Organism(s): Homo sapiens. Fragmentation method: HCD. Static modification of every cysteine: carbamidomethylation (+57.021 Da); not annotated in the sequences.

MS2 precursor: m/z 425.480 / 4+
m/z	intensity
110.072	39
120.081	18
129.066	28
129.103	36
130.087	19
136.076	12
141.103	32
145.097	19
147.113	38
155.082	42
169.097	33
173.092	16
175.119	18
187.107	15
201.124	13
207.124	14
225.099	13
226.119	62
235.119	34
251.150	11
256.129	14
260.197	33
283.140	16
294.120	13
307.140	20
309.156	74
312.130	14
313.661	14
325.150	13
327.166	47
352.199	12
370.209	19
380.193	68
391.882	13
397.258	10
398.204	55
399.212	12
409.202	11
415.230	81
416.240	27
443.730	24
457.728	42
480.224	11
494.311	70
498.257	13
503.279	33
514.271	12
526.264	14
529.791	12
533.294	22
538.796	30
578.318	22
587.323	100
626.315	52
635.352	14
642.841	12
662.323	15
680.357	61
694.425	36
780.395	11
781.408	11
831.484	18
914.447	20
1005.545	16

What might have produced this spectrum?
1. PGATAQPASSHSLPHIK (secure, 99%)

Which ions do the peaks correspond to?
| m/z | ion |
|---|---|
| 110.07 | immonium H |
| 129.07 | int. GA |
| 129.10 | y1-H2O |
| 130.09 | y1-NH3 |
| 141.10 | int. PA-CO |
| 145.10 | int. AT-CO |
| 147.11 | y1 |
| 155.08 | b2 |
| 169.10 | int. PA |
| 173.09 | int. AT |
| 201.12 | int. SL |
| 207.12 | int. PH-CO |
| 225.10 | int. SH |
| 226.12 | b3 |
| 235.12 | int. PH |
| 251.15 | int. HI |
| 256.13 | int. PAS |
| 260.20 | y2 |
| 294.12 | int. SSH-H2O |
| 309.16 | b4-H2O |
| 312.13 | int. SSH |
| 327.17 | b4 |
| 370.21 | a5 |
| 380.19 | b5-H2O |
| 391.88 | y11^3 |
| 397.26 | y3 |
| 398.20 | b5 |
| 480.22 | int. PASSH |
| 494.31 | y4 |
| 503.28 | y9^2 |
| 526.26 | b6 |
| 529.79 | y10-H2O^2 |
| 538.80 | y10^2 |
| 578.32 | y11-H2O^2 |
| 587.32 | y11^2 |
| 642.84 | y12-NH3^2 |
| 694.43 | y6 |
| 831.48 | y7 |
| 1005.55 | y9 |

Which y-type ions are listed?
y1, y2, y3, y4, y6, y7, y9, y10 and y11.

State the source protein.
SHC-transforming protein 4 (SHC4, Q6S5L8), residues 502 to 518.

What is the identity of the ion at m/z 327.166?
The identity of the m/z 327.166 peak is b4: the first 4 residues (PGAT), charge 1+.